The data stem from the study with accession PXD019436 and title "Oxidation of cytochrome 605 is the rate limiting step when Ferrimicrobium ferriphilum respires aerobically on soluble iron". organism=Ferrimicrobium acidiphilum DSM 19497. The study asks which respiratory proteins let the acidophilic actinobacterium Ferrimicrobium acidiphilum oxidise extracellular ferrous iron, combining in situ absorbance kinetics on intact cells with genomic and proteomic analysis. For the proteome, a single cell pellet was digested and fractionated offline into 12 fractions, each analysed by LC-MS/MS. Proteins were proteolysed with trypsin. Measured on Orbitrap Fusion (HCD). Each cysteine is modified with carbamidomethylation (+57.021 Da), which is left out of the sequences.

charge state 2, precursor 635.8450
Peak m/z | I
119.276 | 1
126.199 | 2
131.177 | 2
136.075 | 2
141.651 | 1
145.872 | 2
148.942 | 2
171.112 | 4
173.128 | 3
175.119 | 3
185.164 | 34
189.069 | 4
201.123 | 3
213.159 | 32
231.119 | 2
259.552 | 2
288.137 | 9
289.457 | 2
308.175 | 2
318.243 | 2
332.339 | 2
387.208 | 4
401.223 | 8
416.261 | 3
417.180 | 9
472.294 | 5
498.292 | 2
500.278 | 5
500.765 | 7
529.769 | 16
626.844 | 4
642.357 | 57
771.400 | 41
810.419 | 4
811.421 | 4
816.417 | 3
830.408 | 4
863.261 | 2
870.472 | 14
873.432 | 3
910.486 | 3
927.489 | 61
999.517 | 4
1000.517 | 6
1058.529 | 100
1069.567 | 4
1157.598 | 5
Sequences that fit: {"IVMGVEPEIQR": "99%"}
Mass error: +0.3 ppm; Intensity explained: 82%; Cleavages seen: 8 of 10; Source protein: Dihydrolipoyl dehydrogenase (pdhD1, A0A0D8FUU0); Taxon: Ferrimicrobium acidiphilum; Measured neutral mass: 1269.675 Da; Peptide ends: one end was not made by the enzyme; Order taken from the database: P7-E8, I9-Q10
Ions assigned: 175.119 [y1], 416.261 [y3], 642.357 [y5], 771.400 [y6], 870.472 [y7], 927.489 [y8], 1058.529 [y9], 529.769 [y9++], 1157.598 [y10], 213.159 [b2], 401.223 [b4], 185.164 [a2], 626.844 [precursor-H2O++], 189.069 [int(MG)], 288.137 [int(VMG)], 387.208 [int(VMGV)], 417.180 [int(MGVE)]